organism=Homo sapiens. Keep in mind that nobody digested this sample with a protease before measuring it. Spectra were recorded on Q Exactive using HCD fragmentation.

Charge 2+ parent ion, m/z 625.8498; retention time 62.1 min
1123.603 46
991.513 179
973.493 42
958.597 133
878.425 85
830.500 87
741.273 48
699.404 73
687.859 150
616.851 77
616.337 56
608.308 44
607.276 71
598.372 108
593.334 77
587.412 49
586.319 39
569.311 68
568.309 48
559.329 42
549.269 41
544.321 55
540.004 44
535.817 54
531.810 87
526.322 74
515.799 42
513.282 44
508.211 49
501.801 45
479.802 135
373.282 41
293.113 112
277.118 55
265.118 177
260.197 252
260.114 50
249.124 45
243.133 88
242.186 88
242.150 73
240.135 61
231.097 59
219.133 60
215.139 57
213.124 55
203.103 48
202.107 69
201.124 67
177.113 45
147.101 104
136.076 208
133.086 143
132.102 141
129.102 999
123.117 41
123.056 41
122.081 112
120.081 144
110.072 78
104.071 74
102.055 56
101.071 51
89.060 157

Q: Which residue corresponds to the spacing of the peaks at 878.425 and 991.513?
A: With a residue mass of 113.084, leucine or isoleucine (L/I) matches the gap of 113.088.

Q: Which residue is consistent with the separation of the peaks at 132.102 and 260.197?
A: A gap of 128.095 fits lysine (K), residue mass 128.095.

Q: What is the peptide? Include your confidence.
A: YEKQDTLLKL
Match confidence: 90%

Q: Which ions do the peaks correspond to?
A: 132.102 is y1, 260.197 is y2, 373.282 is y3, 587.412 is y5, 830.500 is y7, 958.597 is y8, 479.802 is y8^2+, 544.321 is y9^2+, 293.113 is b2, 549.269 is b4, 878.425 is b7, 991.513 is b8, 242.186 is y2-H2O, 535.817 is y9-NH3^2+, 973.493 is b8-H2O, 265.118 is a2, 616.851 is precursor-H2O^2+, 101.071 is imm Q, 102.055 is imm E, 136.076 is imm Y

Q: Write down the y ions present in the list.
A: y1, y2, y3, y5, y7, y8 and y9.

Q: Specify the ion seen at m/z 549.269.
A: The peak at m/z 549.269 is b4: the first 4 residues (YEKQ), charge 1+.

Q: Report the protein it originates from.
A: Dolichyl-diphosphooligosaccharide--protein glycosyltransferase subunit STT3A (STT3A, P46977), residues 11 to 20.

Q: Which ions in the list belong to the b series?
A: b2, b4, b7 and b8.